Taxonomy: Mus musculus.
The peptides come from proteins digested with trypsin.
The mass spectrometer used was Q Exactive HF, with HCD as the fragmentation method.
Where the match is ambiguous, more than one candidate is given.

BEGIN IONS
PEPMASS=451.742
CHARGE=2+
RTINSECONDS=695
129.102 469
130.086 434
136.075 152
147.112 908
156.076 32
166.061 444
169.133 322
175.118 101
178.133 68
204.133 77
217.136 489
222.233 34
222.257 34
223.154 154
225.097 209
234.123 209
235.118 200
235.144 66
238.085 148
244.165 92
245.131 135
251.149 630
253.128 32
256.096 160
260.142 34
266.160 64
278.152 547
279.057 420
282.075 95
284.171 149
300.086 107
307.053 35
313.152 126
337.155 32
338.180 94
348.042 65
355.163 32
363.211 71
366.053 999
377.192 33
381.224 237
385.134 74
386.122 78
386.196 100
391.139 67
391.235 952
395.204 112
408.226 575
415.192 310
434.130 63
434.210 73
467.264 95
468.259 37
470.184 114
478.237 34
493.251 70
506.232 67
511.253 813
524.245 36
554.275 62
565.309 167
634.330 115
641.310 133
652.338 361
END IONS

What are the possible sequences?
1) IHSPSPHK (prob. 99%)

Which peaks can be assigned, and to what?
147.112,y1
284.171,y2
381.224,y3
468.259,y4
565.309,y5
652.338,y6
395.204,y7^2
251.149,b2
338.180,b3
129.102,y1-18
130.086,y1-17
266.160,y2-18
363.211,y3-18
634.330,y6-18
386.196,y7-18^2
223.154,a2

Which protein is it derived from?
Phagosome assembly factor 1 (Phaf1, Q922R1), residues 268 to 275.

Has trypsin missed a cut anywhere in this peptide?
No site was missed.